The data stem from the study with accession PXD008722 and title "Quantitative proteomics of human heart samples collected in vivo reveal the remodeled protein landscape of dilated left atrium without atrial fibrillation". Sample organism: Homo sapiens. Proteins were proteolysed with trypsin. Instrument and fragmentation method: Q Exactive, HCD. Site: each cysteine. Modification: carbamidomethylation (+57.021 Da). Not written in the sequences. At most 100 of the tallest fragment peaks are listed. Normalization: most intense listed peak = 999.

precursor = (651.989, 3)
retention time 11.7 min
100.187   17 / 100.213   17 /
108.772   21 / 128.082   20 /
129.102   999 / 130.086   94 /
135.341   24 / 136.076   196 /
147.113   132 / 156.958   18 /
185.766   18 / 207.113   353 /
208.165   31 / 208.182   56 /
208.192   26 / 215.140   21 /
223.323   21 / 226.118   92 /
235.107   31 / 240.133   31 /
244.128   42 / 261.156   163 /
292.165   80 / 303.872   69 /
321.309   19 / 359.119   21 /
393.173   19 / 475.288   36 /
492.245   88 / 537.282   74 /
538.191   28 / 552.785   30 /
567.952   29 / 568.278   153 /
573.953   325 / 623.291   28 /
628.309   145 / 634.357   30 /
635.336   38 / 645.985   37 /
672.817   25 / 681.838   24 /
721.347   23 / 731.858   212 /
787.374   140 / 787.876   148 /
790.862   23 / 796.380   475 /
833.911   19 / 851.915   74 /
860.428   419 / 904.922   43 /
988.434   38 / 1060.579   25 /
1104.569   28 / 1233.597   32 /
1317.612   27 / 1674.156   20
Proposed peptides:
- AYKETQETQERDTLNK, probability 99%
Chemical formula: C81H132N24O32 | Monoisotopic mass: 1952.9439 Da | Matched intensity: 80% | Bonds covered: 10 of 15 | Source protein: Translation initiation factor IF-3, mitochondrial (MTIF3, Q9H2K0) | Residues: 250-265 | Organism: Homo sapiens | Measured neutral mass: 1952.945 Da | Residues whose order the peaks leave open: T5-Q6, T8-D12
Annotated peaks: 129.102 = y1-H2O | 130.086 = y1-NH3 | 136.076 = imm. Y | 147.113 = y1 | 207.113 = a2 | 215.140 = int(TL) | 235.107 = b2 | 244.128 = y2-NH3 | 261.156 = y2 | 292.165 = int(YK) | 475.288 = y4 | 492.245 = b4 | 552.785 = y9++ | 573.953 = y14+++ | 628.309 = y15+++ | 645.985 = prec-H2O+++ | 672.817 = y11-NH3++ | 721.347 = b6 | 731.858 = y12++ | 787.374 = y13-H2O++ | 787.876 = y13-H2O++ 13C | 790.862 = b13++ | 796.380 = y13++ | 851.915 = y14-NH3++ | 860.428 = y14++ | 1104.569 = y9 | 1233.597 = y10